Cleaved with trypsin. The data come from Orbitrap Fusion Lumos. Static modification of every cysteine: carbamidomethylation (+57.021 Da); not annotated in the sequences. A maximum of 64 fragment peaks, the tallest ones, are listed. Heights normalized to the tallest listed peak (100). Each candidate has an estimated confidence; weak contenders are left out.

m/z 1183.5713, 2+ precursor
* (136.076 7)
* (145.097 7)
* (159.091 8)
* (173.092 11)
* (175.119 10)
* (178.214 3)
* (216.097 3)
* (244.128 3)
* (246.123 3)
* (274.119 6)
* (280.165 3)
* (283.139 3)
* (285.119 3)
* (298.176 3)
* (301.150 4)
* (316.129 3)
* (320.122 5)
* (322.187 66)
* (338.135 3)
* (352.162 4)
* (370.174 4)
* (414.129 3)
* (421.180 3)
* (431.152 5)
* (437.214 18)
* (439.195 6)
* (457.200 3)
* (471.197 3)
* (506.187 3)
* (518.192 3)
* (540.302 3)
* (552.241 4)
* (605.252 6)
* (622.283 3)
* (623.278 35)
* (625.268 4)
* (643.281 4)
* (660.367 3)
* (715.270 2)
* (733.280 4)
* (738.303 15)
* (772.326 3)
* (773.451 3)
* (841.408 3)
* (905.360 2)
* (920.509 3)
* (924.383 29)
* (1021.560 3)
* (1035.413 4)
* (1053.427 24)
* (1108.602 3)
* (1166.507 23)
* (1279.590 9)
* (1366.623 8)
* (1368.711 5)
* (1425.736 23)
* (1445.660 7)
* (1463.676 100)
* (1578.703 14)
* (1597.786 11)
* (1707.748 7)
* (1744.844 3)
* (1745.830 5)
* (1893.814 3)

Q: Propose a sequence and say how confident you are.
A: {"SSYANVFGDGPYSTFLTSSPIR": "99%"}

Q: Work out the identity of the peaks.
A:
136.076,imm Y
175.119,y(1)
280.165,int. SPI-H2O
298.176,int. SPI
320.122,b(3)-H2O
338.135,b(3)
506.187,b(5)-NH3
605.252,b(6)-NH3
622.283,b(6)
660.367,y(6)
773.451,y(7)
920.509,y(8)
924.383,b(9)-NH3
1021.560,y(9)
1108.602,y(10)
1368.711,y(12)
1425.736,y(13)
1597.786,y(15)
1744.844,y(16)